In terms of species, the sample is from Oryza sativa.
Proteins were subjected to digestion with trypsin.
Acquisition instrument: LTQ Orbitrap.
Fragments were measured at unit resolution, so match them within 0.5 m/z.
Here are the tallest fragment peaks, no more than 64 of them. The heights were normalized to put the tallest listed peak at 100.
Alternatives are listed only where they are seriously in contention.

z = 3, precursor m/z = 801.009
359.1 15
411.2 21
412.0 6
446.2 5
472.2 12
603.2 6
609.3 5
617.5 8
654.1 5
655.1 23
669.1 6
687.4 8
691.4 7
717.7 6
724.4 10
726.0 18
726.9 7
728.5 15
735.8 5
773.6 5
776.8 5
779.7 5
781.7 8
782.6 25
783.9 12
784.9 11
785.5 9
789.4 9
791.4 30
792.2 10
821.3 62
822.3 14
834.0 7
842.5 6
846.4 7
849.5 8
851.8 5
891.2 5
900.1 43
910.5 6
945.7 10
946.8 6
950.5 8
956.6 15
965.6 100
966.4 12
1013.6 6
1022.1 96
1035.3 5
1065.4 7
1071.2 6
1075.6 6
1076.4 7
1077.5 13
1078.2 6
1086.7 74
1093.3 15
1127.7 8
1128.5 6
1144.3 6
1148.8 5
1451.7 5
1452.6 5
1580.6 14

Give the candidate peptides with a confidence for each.
- NDELMDDLFKDDEPDNYANK	secure, 99%

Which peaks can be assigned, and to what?
609.3,y5
724.4,y6
821.3,y7
411.2,y7(2+)
950.5,y8
1065.4,y9
655.1,y11(2+)
728.5,y12(2+)
842.5,y14(2+)
900.1,y15(2+)
965.6,y16(2+)
1022.1,y17(2+)
1086.7,y18(2+)
1144.3,y19(2+)
359.1,b3
472.2,b4
603.2,b5
1093.3,b9
669.1,b11(2+)
1451.7,b12
1580.6,b13
1035.3,b17(2+)
1071.2,b18(2+)
956.6,y16-18(2+)
1077.5,y18-18(2+)
1076.4,b9-17
822.3,y7 isotope
1452.6,b12 isotope

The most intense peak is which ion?
The peak at m/z 965.6 is the ion y16(2+), which here means the last 16 residues (MDDLFKDDEPDNYANK), charge 2+.

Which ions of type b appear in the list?
b3, b4, b5, b9, b11, b12, b13, b17 and b18.

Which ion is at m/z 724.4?
mz=724.4; ion=y6; description=the last 6 residues (DNYANK), charge 1+

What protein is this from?
Os12g0502200 protein (LOC_Os12g31800, Q2QQ97), residues 237 to 256.